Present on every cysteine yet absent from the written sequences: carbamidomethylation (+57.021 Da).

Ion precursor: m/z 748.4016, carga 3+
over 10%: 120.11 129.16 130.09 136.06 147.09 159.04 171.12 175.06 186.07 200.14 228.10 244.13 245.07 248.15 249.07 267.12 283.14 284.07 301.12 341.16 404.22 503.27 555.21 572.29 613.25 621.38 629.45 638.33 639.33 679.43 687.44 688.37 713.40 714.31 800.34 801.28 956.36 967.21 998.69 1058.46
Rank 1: QGFTKPTAIQSQGWPIALSGR [high]
PTMs: none; Chemical formula: C101H159N29O29; Theoretical neutral mass: 2242.1859 Da; Mass error: -1.3 ppm; Protein match: RNA helicase (mahe, Q9W3M7); Position in protein: 255-275; Organism: Drosophila melanogaster; Measured neutral mass: 2242.183 Da
Peak labels: 120.11: F immonium, 159.04: W immonium, 175.06: y1, 186.07: b2, 301.12: y3-H2O, 503.27: y5, 713.40: y7, 714.31: y7 M+1, 956.36: y9 or y18++, 1058.46: y20++

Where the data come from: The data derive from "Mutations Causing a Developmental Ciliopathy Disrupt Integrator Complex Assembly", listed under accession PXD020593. Species listed for the study: Drosophila melanogaster and Homo sapiens. Sample conditions: strain: S2. Digestion protease: trypsin. The peptides were measured on Orbitrap Fusion. Fragment masses are of low resolution, good to about 0.5 m/z.